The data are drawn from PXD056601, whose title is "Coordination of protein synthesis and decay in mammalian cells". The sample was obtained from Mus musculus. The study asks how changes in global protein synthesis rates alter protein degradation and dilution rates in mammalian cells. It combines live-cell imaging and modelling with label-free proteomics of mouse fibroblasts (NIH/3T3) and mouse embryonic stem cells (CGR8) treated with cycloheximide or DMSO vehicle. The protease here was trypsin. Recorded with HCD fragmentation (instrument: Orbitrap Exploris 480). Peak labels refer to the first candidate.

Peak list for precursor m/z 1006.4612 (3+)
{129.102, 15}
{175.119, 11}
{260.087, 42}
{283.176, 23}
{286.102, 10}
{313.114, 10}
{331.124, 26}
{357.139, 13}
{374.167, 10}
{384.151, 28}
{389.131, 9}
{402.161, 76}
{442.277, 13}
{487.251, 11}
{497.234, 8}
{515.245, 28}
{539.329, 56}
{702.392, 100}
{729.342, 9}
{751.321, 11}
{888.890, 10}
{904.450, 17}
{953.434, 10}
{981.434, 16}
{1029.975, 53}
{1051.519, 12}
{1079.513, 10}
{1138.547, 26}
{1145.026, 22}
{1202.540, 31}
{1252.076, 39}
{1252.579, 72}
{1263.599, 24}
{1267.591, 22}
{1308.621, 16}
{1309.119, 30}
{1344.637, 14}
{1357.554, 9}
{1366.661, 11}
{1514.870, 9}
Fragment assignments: 175.119 y1; 260.087 b3; 283.176 int(PGK); 313.114 b4-H2O; 331.124 b4; 374.167 a5; 384.151 b5-H2O; 402.161 b5; 442.277 y4; 487.251 a6; 497.234 b6-H2O; 515.245 b6; 729.342 b8; 888.890 y15++; 981.434 y17++; 1029.975 y18++; 1079.513 y19++; 1145.026 y20++; 1202.540 y21++; 1252.076 y22++; 1252.579 y22++ 13C; 1308.621 y23++; 1309.119 y23++ 13C
Matches: {"SGDAAIVDMVPGKP[Oxidation]M[Oxidation]C[Carbamidomethyl]VESFSDYSPLGR": 0.35, "SGDAAIVDMVP[Oxidation]GKPM[Oxidation]C[Carbamidomethyl]VESFSDYSPLGR": 0.30, "SGDAAIVDM[Oxidation]VPGKPM[Oxidation]C[Carbamidomethyl]VESFSDYSPLGR": 0.20}
Same sequence; the site is what is uncertain.
Protein's organism: Mus musculus